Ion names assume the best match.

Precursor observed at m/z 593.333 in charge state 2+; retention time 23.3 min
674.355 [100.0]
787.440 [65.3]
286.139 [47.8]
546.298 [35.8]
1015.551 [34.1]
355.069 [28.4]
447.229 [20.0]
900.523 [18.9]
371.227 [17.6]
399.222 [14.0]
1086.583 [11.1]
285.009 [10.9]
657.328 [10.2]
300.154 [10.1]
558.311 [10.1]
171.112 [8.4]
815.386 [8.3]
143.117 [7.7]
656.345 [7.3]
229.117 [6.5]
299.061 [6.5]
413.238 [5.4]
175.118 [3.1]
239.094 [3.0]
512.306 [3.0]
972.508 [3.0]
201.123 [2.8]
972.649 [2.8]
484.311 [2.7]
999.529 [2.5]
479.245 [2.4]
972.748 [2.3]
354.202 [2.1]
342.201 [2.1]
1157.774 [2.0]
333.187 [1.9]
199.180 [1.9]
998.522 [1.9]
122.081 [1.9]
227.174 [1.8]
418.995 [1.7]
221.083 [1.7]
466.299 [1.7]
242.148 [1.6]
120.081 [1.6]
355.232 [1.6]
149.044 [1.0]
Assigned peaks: 175.118 is y1 +R, 333.187 is y3 +SA, 447.229 is y4 +N, 546.298 is y5 +V, 674.355 is y6 +Q, 787.440 is y7 +I, 900.523 is y8 +L, 1015.551 is y9 +D, 1086.583 is y10 +A, 171.112 is b2 +VA, 286.139 is b3 +D, 399.222 is b4 +L, 512.306 is b5 +I, 656.345 is y6-H2O, 657.328 is y6-NH3, 998.522 is y9-NH3, 143.117 is a2, 371.227 is a4, 484.311 is a5, 199.180 is int. LI-CO, 201.123 is int. DL-CO, 227.174 is int. LI, 229.117 is int. DL, 242.148 is int. IQ, 300.154 is int. ADL, 342.201 is int. DLI, 355.232 is int. LIQ, 413.238 is int. ADLI
Sequence: VADLIQVNSAR
Confidence: very high
Modifications: none
Elemental formula: C50H88N16O17
Bonds covered: 9 of 10
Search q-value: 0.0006
Order taken from the database: S9-A10

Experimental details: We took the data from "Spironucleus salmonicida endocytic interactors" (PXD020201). The sample originates from Spironucleus salmonicida. Sample conditions: extract: native anti-HA co-immunoprecipitation eluate. Protease: trypsin. Recorded on Orbitrap Fusion Lumos.